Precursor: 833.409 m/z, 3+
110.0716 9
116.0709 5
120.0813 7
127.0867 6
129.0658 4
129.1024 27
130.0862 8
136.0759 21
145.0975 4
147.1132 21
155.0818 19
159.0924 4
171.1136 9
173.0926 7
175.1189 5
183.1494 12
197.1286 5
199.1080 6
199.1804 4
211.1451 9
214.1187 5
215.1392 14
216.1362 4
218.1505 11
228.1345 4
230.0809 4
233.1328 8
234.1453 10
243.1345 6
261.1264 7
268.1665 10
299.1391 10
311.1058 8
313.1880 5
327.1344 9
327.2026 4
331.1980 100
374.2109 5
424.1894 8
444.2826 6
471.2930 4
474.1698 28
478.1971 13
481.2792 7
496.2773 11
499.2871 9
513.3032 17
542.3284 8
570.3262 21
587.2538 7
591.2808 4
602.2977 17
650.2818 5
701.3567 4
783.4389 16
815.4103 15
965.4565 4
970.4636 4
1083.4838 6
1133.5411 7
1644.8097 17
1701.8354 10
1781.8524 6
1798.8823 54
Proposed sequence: YYM[Oxidation]LLPGPPSELRPMFENEAK (90%)
Molecular formula: C114H172N26O33S2
Cleavages seen: 8 of 20
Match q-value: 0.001
Precursor neutral mass: 2497.205 Da
Fragment annotation: y16 = 1798.8823, b3 = 474.1698, y1-18 = 129.1024, Y immonium = 136.0759, y1 = 147.1132, y14 = 1644.8097, y2 = 218.1505, int LPG = 268.1665, a2 = 299.1391, y15 = 1701.8354, b2 = 327.1344, int YM[Oxidation]L = 424.1894, y1-17 = 130.0862, b4 = 587.2538, F immonium = 120.0813, y16-17 = 1781.8524, int M[Oxidation]LL = 374.2109

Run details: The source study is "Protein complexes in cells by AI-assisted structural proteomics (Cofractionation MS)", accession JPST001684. Sample origin: Bacillus subtilis subsp. subtilis str. 168. Experimental condition: strain: 168. enzyme=trypsin. Spectra from Q Exactive.